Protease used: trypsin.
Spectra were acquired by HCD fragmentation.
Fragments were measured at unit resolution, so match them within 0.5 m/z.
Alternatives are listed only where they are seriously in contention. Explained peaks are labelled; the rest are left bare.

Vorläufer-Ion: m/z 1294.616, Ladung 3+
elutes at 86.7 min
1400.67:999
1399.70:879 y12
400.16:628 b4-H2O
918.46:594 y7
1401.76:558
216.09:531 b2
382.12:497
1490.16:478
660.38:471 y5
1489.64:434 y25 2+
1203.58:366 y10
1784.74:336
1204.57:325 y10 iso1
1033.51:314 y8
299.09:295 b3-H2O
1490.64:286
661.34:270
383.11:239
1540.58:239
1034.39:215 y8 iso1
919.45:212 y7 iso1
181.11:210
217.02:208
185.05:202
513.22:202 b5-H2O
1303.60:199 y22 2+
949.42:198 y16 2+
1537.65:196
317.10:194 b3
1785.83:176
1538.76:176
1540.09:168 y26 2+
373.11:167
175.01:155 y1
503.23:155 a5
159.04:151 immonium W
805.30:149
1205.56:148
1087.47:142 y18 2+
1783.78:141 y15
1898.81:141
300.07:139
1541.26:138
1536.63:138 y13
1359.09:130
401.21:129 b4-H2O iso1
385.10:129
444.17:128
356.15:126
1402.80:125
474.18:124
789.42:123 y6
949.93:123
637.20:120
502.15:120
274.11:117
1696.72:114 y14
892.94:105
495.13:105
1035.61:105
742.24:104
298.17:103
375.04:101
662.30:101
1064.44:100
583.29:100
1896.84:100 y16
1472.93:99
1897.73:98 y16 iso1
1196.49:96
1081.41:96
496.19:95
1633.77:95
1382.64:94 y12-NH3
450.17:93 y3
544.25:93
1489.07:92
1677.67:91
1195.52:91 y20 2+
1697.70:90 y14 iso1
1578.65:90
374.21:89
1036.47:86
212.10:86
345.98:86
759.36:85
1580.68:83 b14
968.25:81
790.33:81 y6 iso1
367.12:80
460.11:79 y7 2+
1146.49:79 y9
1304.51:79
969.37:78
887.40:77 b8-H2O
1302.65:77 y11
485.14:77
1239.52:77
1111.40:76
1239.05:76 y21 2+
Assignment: SQTTISWTPFQESSEYIISC(+57.02)HPVGIDEEPLQFR 99%
Modified residues: carbamidomethylation on C20
Molecular formula: C173H257N43O57S
Monoisotopic mass: 3880.8254 Da
Matched intensity: 46%
Bonds covered: 23 of 32
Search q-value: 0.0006
Peptide ends: one end was not made by the enzyme